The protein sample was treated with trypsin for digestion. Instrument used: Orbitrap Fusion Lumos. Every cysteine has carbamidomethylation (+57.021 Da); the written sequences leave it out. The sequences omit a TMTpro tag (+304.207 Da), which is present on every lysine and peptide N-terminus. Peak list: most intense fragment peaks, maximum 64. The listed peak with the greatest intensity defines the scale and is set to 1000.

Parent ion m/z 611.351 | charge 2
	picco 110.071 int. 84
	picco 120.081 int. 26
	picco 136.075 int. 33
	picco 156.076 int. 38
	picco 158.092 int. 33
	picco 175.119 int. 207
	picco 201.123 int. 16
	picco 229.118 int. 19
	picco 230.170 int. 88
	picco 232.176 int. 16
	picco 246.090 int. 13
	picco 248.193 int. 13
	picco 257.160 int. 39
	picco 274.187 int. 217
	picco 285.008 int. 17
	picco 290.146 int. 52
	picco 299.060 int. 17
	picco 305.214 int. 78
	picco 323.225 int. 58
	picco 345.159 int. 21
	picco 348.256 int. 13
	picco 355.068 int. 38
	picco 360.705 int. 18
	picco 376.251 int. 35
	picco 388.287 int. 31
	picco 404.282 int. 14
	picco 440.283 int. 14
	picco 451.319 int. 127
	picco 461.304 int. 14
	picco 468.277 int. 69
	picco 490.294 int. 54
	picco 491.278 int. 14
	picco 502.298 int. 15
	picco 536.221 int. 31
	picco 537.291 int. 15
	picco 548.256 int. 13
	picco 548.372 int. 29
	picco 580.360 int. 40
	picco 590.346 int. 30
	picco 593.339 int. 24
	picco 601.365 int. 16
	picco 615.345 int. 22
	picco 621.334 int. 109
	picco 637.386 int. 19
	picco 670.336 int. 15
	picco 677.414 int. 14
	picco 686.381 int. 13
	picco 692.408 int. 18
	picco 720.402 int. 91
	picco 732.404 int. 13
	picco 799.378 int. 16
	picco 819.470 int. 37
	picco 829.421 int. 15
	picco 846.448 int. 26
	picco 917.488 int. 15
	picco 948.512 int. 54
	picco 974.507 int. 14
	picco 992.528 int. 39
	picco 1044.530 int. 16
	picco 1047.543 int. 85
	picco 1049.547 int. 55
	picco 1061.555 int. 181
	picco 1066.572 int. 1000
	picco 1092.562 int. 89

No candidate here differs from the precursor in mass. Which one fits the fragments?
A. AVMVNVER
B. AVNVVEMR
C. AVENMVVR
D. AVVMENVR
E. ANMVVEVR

Option E: ANMVVEVR.

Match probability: 99%
Fragment assignments: 175.12 = y1, 274.19 = y2, 502.30 = y4, 601.37 = y5, 732.40 = y6, 846.45 = y7, 376.25 = b1, 490.29 = b2, 621.33 = b3, 720.40 = b4, 819.47 = b5, 948.51 = b6, 158.09 = y1-17, 257.16 = y2-17, 829.42 = y7-17, 348.26 = a1, 593.34 = a3, 692.41 = a4, 345.16 = int NMV, 305.21 = cleaved tag